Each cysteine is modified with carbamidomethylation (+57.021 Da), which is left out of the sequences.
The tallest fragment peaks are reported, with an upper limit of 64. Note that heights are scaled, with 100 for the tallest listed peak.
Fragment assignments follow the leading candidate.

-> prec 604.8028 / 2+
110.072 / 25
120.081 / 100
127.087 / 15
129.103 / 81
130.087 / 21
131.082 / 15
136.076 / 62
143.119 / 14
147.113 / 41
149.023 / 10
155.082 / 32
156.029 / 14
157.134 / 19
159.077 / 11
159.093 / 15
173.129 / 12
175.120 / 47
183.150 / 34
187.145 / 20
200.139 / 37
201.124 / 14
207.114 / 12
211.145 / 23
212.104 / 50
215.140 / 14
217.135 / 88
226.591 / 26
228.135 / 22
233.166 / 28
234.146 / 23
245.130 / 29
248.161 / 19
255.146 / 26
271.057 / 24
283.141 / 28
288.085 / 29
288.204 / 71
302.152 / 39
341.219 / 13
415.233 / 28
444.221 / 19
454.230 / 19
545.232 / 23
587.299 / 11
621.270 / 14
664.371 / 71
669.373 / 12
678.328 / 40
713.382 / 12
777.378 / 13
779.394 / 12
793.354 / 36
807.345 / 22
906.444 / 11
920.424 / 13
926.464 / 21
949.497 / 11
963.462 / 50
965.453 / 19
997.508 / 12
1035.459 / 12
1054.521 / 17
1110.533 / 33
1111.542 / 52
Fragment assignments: 120.081 imm F; 129.103 y1-18; 664.371 y6; 136.076 imm Y; 1111.542 y11; 212.104 b3; 147.113 y1; 155.082 b2; 283.141 b4; 255.146 a4; 234.146 y2; 545.232 b6; 130.087 y1-17; 926.464 y8; 454.230 y4; 1054.521 y10; 127.087 a2; 779.394 y7; 997.508 y9
Ranked matches:
#1 PGGAFDPLGYSK (prob. 0.99)
Chemical formula: C56H81N13O17
Precursor mass error: +3.1 ppm
Source protein: Chlorophyll a-b binding protein 6, chloroplastic (LHCA1, Q01667)
Organism: Arabidopsis thaliana
Observed mass: 1207.591 Da
Specificity: one end was not made by the enzyme
Order not fixed by the main ion series: P7-L8, G9-Y10

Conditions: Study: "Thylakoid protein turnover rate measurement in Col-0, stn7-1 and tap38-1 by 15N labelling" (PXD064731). Sample source (organism): Arabidopsis thaliana. The study asks how state transitions affect thylakoid protein turnover in Arabidopsis. In vivo 15N labelling was used to measure turnover rates in wild type Col-0 and in stn7-1 and tap38-1 knockout mutants, which are locked in State I and State II respectively. Only two wild-type runs, at labelling time points T0 and T1, are present here. Sample details: strain: Col-0; genotype: wild type; treatment: 15N metabolic labelling. Digestion of the proteins employed trypsin. Spectra from Orbitrap Exploris 240, fragmentation method HCD.